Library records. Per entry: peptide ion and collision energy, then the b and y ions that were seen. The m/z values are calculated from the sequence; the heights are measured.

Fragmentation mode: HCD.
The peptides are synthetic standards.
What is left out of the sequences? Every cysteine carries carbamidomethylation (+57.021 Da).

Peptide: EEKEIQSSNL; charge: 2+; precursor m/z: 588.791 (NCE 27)
132.102 410 y1
246.145 999 y2
333.177 230 y3
420.209 509 y4
516.230 280 b4
548.267 400 y5
629.314 310 b5
757.373 629 b6
844.405 190 b7
918.489 330 y8
931.437 430 b8
1045.480 330 b9

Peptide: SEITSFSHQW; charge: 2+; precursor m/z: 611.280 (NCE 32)
205.097 50 y1
217.082 999 b2
330.166 100 b3
333.156 80 y2
431.214 80 b4
470.215 200 y3
518.246 10 b5
557.247 150 y4
704.315 130 y5
791.347 330 y6
892.395 509 y7
1005.479 190 y8
1017.464 10 b9

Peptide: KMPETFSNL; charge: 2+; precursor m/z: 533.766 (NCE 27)
132.102 662 y1
246.145 478 y2
260.143 565 b2
333.177 206 y3
357.195 43 b3
367.681 76 b6^2+
411.197 109 b7^2+
468.218 65 b8^2+
480.245 65 y4
486.238 217 b4
581.293 54 y5
587.286 532 b5
710.336 43 y6
734.354 608 b6
807.388 510 y7
821.386 532 b7
935.429 999 b8

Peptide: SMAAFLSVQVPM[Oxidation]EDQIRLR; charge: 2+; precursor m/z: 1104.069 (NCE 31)
175.119 333 y1
508.222 166 b5
685.447 999 y5
800.474 166 y6
935.466 166 b9
1034.534 333 b10
1173.604 166 y9

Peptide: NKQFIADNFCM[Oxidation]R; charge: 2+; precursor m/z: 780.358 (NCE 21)
243.145 619 b2
371.204 330 b3
518.272 180 b4
629.253 180 y4
631.356 539 b5
723.337 230 y11^2+
743.296 350 y5
817.420 260 b7
858.323 300 y6
929.360 969 y7
1042.444 719 y8
1189.513 999 y9
1317.571 579 y10

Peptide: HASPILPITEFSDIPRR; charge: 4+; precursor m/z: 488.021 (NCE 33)
175.119 404 y1
209.103 393 b2
214.640 21 y3^2+
271.182 414 y4^2+
296.135 361 b3
310.182 21 b6^2+
358.708 21 b7^2+
393.188 96 b4
428.273 117 y3
444.242 149 y11^3+
445.746 234 y7^2+
506.272 978 b5
510.267 149 y8^2+
541.357 383 y4
560.791 988 y9^2+
617.333 414 y10^2+
619.356 340 b6
665.859 999 y11^2+
722.401 21 y12^2+
743.416 64 y6
890.484 42 y7
1120.575 42 y9

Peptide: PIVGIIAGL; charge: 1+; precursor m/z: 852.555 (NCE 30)
211.144 450 b2
310.213 360 b3
367.234 909 b4
373.245 40 y4
480.318 999 b5
593.402 400 b6
664.439 180 b7
721.461 60 b8